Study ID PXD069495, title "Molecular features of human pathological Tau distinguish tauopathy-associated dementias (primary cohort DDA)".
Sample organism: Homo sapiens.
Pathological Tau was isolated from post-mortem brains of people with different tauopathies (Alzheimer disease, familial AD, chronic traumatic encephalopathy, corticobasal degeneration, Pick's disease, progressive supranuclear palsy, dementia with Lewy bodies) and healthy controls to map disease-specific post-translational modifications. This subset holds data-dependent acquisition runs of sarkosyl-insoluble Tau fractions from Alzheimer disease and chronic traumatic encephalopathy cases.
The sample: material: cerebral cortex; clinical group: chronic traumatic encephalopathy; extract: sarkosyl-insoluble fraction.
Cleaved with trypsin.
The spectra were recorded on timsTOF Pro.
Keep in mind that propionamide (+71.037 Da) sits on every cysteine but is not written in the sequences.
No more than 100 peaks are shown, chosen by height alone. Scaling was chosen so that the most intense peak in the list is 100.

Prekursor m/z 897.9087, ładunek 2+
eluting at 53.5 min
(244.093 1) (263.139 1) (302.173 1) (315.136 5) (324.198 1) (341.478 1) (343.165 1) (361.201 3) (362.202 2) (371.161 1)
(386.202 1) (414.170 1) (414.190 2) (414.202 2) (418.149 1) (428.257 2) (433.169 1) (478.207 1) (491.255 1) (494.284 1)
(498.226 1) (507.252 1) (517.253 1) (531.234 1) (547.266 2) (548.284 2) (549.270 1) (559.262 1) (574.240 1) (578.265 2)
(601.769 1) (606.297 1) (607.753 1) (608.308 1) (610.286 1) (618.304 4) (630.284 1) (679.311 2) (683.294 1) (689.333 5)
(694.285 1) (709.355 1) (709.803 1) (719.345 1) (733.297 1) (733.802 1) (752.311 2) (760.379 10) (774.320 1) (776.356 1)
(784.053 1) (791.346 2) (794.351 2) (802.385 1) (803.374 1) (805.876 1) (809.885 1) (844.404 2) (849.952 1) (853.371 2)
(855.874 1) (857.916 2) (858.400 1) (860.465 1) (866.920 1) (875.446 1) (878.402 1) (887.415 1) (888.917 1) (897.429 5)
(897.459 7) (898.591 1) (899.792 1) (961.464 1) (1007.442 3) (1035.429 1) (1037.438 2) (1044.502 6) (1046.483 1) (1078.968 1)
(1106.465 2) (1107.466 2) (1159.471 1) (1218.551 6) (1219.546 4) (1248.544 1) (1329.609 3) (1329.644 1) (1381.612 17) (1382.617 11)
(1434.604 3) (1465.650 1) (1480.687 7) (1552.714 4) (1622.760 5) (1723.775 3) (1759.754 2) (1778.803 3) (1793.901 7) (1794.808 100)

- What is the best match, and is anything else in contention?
  #1 GDAAVYCFHAAAGEWR (very strong, 99%)

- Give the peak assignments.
  361.201 → y2
547.266 → y4
618.304 → y5
689.333 → y6
760.379 → y7
1044.502 → y9
1218.551 → y10
1381.612 → y11
1480.687 → y12
776.356 → y13 2+
1622.760 → y14
244.093 → b3
315.136 → b4
414.202 → b5
1035.429 → b9
1106.465 → b10
1248.544 → b12
1434.604 → b14
803.374 → y14-NH3 2+
559.262 → b6-H2O
733.297 → b7-H2O
386.202 → a5
1007.442 → a9
888.917 → parent-H2O 2+
1794.808 → parent
1107.466 → b10 iso1
1219.546 → y10 iso1
1382.617 → y11 iso1

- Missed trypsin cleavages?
  Missed sites: 0.

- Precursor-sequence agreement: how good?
  Calculated m/z: 897.9045; error: +4.7 ppm.

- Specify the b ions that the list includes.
  b3, b4, b5, b9, b10, b12 and b14.

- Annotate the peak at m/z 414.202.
  That's b5 at m/z 414.202, in other words the first 5 residues (GDAAV), charge 1+.